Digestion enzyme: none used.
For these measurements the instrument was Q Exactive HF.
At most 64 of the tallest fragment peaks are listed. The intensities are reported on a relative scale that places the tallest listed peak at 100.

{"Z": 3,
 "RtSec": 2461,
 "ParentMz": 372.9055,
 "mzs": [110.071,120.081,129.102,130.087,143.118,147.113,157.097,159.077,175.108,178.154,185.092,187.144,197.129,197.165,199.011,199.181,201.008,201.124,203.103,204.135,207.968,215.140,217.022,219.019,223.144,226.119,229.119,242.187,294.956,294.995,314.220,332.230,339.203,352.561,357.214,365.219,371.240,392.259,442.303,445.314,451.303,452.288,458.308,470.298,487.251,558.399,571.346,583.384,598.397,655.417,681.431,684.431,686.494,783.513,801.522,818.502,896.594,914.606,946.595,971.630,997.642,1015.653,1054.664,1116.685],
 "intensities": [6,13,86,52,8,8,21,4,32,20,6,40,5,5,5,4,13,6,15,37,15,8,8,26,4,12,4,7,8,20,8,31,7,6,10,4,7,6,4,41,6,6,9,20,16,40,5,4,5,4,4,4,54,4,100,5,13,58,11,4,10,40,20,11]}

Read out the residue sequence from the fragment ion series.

The neutral mass of the precursor (m/z 372.9055, 3+) is 1115.695 Da.

Reading from the C-terminal end, the y series starts at water plus a proton (19.018):
y1 147.113: +128.095 = K
y2 204.135: +57.022 = G
y3 332.230: +128.095 = K
y4 445.314: +113.084 = L/I
y5 558.399: +113.085 = L/I
y6 686.494: +128.095 = K
y7 801.522: +115.028 = D
y8 914.606: +113.084 = L/I
y9 1015.653: +101.047 = T
From the last y ion to the whole peptide (MH+): 101.05 = T

Match = TTLDKLLKGK, mass (calc.) = 1115.691 Da. These steps cannot tell L from I.

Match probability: 99%
Interpreted peaks:
y1 147.113
y2 204.135
y3 332.230
y4 445.314
y5 558.399
y6 686.494
y7 801.522
y8 914.606
y9 1015.653
b2 203.103
y1-H2O 129.102
y1-NH3 130.087
y3-H2O 314.220
y7-H2O 783.513
y7-H2O(2+) 392.259
y8-H2O 896.594
y9-H2O 997.642
b2-H2O 185.092
a2 175.108
int. TL-CO 187.144
int. TL-H2O 197.129
int. LD-CO 201.124
int. TL 215.140
int. LD 229.119
int. KL 242.187
int. LDK 357.214
int. LDKL 470.298